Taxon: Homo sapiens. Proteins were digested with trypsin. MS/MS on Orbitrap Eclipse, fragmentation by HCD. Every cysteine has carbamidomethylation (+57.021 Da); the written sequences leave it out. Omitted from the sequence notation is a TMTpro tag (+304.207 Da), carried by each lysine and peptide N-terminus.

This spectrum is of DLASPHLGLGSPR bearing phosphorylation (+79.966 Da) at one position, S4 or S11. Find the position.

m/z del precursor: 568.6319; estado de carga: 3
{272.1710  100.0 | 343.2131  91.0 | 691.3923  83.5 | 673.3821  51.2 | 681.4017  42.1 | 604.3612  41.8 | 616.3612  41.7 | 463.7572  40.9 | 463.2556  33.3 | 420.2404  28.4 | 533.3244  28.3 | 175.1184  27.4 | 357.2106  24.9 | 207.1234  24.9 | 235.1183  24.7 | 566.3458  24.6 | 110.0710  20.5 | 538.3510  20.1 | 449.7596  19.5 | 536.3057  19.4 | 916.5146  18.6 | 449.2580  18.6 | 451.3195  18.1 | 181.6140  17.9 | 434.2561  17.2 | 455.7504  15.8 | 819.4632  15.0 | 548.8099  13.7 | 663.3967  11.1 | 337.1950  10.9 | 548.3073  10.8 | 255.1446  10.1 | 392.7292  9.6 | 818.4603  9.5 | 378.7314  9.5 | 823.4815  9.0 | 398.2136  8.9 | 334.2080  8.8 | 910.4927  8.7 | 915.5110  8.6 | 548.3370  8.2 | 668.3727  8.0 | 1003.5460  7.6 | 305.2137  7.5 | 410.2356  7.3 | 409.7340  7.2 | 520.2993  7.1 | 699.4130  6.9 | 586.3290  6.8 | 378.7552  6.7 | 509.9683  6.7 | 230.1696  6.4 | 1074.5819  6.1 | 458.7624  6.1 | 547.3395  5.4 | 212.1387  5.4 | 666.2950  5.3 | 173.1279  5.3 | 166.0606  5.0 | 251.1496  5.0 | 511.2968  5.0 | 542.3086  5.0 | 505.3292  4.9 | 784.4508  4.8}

Placement on S11 fits b6(2+) at 463.2556, b8(2+) at 548.3073 and b4 at 691.3923; placement on S4 does not. With the modification at S11, the peptide reads DLASPHLGLGS(ph)PR.

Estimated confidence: 99%
Fragment assignments: 175.12 -> y1, 272.17 -> y2, 666.30 -> y6, 420.24 -> b1, 533.32 -> b2, 604.36 -> b3, 691.39 -> b4, 463.26 -> b6(2+), 548.31 -> b8(2+), 255.14 -> y2-NH3, 398.21 -> y4-H3PO4, 511.30 -> y5-H3PO4, 681.40 -> y7-H3PO4, 818.46 -> y8-H3PO4, 409.73 -> y8-H3PO4(2+), 915.51 -> y9-H3PO4, 673.38 -> b4-H2O, 505.33 -> a2, 663.40 -> a4, 207.12 -> int(PH-CO), 235.12 -> int(PH), 251.15 -> int(HL), 110.07 -> imm. H, 305.21 -> tag ion, 410.24 -> y8-H3PO4(2+) 13C, 548.81 -> b8(2+) 13C